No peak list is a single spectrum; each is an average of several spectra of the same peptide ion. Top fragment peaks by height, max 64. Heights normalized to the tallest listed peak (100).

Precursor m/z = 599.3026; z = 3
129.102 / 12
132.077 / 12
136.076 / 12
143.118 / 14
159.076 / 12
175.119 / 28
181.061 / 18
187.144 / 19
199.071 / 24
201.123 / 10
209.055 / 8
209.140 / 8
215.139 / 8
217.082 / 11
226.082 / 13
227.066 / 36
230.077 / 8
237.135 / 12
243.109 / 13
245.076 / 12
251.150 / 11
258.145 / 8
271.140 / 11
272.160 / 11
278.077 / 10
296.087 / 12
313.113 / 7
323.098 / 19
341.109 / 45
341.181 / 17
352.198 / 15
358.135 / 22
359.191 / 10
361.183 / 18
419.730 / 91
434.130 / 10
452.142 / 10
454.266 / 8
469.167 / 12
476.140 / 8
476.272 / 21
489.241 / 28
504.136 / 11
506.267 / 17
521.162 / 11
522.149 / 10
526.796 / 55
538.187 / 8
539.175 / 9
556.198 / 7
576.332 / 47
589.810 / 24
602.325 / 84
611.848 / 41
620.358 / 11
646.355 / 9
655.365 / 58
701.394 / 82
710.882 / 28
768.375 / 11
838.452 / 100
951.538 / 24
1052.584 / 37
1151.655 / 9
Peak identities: y1 +R (175.119), y3 +GE (361.183), y4 +Q (489.241), y5 +L (602.325), y6 +V (701.394), y7 +H (838.452), y7++ (419.730), y8 +I (951.538), y8++ (476.272), y9 +T (1052.584), y9++ (526.796), y10 +V (1151.655), y10++ (576.332), y11++ +A (611.848), y12++ +S (655.365), b2 +ED (245.076), y12-H2O++ (646.355), y13-NH3++ (710.882), b2-H2O (227.066), b3-H2O (341.109), b4-H2O (469.167), b5-H2O (556.198), a2 (217.082), internal SA (159.076), internal TI-CO (187.144), internal VT (201.123), internal HV-CO (209.140), internal TI (215.139), internal DN (230.077), internal HV (237.135), internal NQ (243.109), internal IH (251.150), internal SAV (258.145), internal AVT (272.160), internal TIH (352.198), internal DNQ (358.135), internal SAVT (359.191)
Leading candidate: EDNQSAVTIHVLQGER (very high)
Molecular formula: C74H122N24O28
Monoisotopic mass: 1794.8860 Da
Share of listed intensity explained: 76%
Residues whose order the peaks leave open: E1-D2, N3-Q4, G14-E15

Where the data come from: Organism: Escherichia coli. Dissociation method: HCD.